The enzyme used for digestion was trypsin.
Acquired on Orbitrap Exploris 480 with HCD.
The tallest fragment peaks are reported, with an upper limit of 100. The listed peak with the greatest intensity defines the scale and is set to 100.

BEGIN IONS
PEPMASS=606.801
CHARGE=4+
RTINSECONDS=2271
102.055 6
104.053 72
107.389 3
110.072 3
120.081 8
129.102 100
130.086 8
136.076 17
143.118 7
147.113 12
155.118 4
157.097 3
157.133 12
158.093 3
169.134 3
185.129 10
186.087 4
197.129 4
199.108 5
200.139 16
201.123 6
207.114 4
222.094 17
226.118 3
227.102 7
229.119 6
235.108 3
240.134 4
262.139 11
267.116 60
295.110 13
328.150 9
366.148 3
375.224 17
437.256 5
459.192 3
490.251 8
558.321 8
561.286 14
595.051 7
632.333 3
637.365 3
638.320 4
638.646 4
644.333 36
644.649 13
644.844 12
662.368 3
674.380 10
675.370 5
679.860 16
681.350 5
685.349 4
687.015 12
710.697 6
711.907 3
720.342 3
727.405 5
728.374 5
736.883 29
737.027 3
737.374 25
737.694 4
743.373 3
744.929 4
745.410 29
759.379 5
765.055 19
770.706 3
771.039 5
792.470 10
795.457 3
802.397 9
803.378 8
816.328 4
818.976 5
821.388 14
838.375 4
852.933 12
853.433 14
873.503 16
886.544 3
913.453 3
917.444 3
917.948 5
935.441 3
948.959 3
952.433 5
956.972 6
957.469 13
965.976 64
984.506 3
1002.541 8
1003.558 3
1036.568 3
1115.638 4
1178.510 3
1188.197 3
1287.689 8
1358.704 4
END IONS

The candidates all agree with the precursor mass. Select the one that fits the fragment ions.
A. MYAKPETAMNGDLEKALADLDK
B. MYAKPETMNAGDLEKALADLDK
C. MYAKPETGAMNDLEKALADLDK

MYAKPETMNAGDLEKALADLDK, option B. Series b and y, matched ions: 25 for A, 29 for B and 23 for C.

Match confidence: 99%
Peak annotations:
ion	m/z
y1-H2O	129.102
immonium M	104.053
y18 2+	965.976
a2	267.116
y12 2+	644.333
y14 2+	736.883
y7	745.410
y21 3+	765.055
immonium Y	136.076
y3	375.224
y13 2+	679.860
int. AK	200.139
y8	873.503
y16 2+ iso1	853.433
y5	561.286
b7	821.388
b2	295.110
y18-NH3 2+	957.469
int. AL-CO	157.133
y16 2+	852.933
y1	147.113
y19 3+	687.015
y2	262.139
int. AL	185.129
y6	674.380
y15 2+	802.397
int. PET	328.150
y12	1287.689
b7-H2O	803.378
y9	1002.541
y10 2+	558.321
y1-NH3	130.086
y4	490.251
int. PE	227.102
int. DL	229.119
immonium E	102.055
int. DL-CO	201.123
y20 3+	710.697
y18-H2O 2+	956.972
y7-NH3	728.374
y17 2+ iso1	917.948
b8	952.433
y7-H2O	727.405
y8 2+	437.256
int. PE-CO	199.108
int. YA-CO	207.114
y13	1358.704
y10	1115.638
int. NA	186.087
y17 2+	917.444
b3	366.148
int. YA	235.108
int. PETM	459.192
int. NA-CO	158.093
b6	720.342